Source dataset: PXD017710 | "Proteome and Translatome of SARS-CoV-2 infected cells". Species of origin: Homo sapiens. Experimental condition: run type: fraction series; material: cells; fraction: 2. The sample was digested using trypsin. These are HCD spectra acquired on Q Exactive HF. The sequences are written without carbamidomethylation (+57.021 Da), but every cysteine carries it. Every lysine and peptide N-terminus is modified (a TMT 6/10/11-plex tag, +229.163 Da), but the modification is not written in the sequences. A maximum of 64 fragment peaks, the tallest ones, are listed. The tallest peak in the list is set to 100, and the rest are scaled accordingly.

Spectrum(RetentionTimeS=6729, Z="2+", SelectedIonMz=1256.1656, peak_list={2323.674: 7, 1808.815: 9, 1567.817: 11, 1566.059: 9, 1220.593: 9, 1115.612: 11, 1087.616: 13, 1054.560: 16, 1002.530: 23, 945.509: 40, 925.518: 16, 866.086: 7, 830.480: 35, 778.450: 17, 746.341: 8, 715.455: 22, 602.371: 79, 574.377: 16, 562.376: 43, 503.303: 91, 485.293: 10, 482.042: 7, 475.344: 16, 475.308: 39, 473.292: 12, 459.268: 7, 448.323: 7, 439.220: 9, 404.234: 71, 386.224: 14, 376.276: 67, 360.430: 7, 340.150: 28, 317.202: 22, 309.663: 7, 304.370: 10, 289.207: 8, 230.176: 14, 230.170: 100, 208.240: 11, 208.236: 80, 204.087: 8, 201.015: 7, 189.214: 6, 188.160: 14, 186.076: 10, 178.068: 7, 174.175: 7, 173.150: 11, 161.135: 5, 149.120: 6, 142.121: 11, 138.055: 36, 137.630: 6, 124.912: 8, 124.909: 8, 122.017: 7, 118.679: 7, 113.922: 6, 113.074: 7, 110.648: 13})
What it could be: {"SSVVLDDGLVQDEFSESVK": "99%"}
Elemental formula: C104[13C]8H181N23[15N]2O39
Mass error: +0.4 ppm
Intensity explained: 63%
Cleavages seen: 15 of 18
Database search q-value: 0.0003
Species: Homo sapiens
Marked peaks: 376.276 = y1; 475.344 = y2; 562.376 = y3; 778.450 = y5; 925.518 = y6; 1054.560 = y7; 317.202 = b1; 404.234 = b2; 503.303 = b3; 602.371 = b4; 715.455 = b5; 830.480 = b6; 945.509 = b7; 1002.530 = b8; 1115.612 = b9; 386.224 = b2-H2O; 485.293 = b3-H2O; 289.207 = a1; 475.308 = a3; 574.377 = a4; 1087.616 = a9; 230.170 = tag ion